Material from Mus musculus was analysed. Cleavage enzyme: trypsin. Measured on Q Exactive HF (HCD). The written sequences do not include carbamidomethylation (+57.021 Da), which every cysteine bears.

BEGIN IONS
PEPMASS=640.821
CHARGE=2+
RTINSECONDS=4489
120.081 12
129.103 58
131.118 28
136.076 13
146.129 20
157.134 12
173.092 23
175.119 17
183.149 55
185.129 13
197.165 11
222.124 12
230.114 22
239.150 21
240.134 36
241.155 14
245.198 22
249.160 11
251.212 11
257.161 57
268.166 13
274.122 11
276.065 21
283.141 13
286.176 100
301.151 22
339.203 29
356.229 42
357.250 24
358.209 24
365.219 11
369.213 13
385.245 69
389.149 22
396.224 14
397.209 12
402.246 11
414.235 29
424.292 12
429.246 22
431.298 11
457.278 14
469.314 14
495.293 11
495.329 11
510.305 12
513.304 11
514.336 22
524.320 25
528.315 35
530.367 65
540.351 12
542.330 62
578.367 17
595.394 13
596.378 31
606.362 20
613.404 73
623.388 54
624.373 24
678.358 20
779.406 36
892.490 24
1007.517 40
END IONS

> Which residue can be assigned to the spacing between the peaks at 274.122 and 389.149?
Taking the difference yields 115.027, in agreement with aspartate (D), residue mass 115.027.

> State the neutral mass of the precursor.
1279.627 Da, the result of (m/z minus 1.00728) times 2.

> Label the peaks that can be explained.
175.119: y1+ +R
402.246: y3+ +QV
678.358: y5+ +FE
779.406: y6+ +T
892.490: y7+ +L
1007.517: y8+ +D
274.122: b2+ +LC
389.149: b3+ +D
257.161: y2-NH3+
120.081: imm. F

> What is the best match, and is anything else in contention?
1. LCDLTFEQVR [0.99]

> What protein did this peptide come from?
Glycerophosphodiester phosphodiesterase 1 (Gde1, Q9JL56), residues 126 to 135.

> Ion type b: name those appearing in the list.
b2 and b3.

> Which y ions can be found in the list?
y1, y3, y5, y6, y7 and y8.

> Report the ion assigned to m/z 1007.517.
The ion y8+ accounts for m/z 1007.517: the last 8 residues (DLTFEQVR), charge 1+.